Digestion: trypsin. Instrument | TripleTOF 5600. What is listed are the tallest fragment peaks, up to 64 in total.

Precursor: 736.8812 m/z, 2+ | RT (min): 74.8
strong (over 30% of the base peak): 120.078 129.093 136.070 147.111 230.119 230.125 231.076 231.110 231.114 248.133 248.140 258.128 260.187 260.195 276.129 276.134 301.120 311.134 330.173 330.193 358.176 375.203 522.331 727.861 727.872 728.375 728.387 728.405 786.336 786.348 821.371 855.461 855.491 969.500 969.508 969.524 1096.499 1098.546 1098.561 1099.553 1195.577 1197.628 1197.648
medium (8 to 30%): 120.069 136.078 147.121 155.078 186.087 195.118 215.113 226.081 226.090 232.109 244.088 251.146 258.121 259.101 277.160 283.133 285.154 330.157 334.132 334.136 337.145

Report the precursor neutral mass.
Taking the proton mass 1.00728 off the m/z and then multiplying by 2 gives 1471.748 Da.

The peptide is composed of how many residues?
A total of 12 residues.

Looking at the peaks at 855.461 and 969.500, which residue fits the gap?
A difference of 114.039 is observed; it matches asparagine (N), residue mass 114.043.

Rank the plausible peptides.
QFVENGEFYVLK [0.99]

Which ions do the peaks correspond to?
120.078 is Imm-F, 260.195 is y2, 276.134 is b2, 375.203 is b3, 727.872 is precursor-H2O^2, 728.375 is precursor-NH3^2, 786.336 is b7-H2O, 1197.628 is y10, 147.111 is y1, 248.140 is a2, 358.176 is b3-NH3, 522.331 is y4, 855.461 is y7, 969.500 is y8, 1098.546 is y9, 1099.553 is y9 M+1, 136.078 is Imm-Y, 258.121 is b2-H2O

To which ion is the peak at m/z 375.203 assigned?
m/z 375.203 = b3; the first 3 residues (QFV), charge 1+.

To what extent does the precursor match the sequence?
Calculated m/z 736.8746 implies an error of +8.9 ppm.

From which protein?
Uncharacterized protein (CHLRE_13g567600v5, A8HRZ4), residues 138 to 149.

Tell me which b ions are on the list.
b2 and b3.